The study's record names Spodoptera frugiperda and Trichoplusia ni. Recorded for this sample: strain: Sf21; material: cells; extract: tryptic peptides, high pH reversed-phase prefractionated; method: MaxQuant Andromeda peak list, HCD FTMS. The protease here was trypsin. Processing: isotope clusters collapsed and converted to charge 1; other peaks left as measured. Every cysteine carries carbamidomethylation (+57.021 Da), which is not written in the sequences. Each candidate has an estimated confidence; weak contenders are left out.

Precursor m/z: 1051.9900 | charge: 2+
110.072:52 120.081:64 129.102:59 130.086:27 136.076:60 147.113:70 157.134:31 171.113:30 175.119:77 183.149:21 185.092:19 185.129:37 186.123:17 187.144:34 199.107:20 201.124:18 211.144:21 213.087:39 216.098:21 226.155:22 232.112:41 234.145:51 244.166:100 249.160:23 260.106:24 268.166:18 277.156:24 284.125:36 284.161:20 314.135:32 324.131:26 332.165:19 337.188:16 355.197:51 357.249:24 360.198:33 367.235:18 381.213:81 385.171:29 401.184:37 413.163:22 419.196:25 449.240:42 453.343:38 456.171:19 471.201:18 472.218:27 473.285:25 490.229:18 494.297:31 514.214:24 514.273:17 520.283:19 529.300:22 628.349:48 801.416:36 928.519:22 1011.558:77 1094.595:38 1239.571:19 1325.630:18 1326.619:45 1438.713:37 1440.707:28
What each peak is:
- imm. F, 120.08
- y1-H2O, 129.10
- y1-NH3, 130.09
- imm. Y, 136.08
- y1, 147.11
- a2, 171.11
- b2, 199.11
- y2, 234.15
- internal PLG, 268.17
- internal PDA, 284.13
- b3, 314.14
- internal PLGS, 355.20
- y3, 381.21
- b4, 385.17
- internal GVM[+15.9949]P, 401.18
- internal PDAE, 413.16
- y4, 494.30
- b5, 514.21
- y7, 801.42
- y9, 1011.56
- y10-CH4SO, 1094.60
Hits:
1. TPDAEQM[+15.9949]GVM[+15.9949]PLGSYIFSK	99%
Elemental formula: C92H143N21O31S2
Calculated monoisotopic mass: 2101.9700 Da
Precursor mass error: -2.2 ppm
Intensity explained: 41%
Bond coverage: 10 of 18
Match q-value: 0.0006
From protein: D-aspartate oxidase isoform X2 (LOC118265944, A0A9R0DP26)
Organism: Spodoptera frugiperda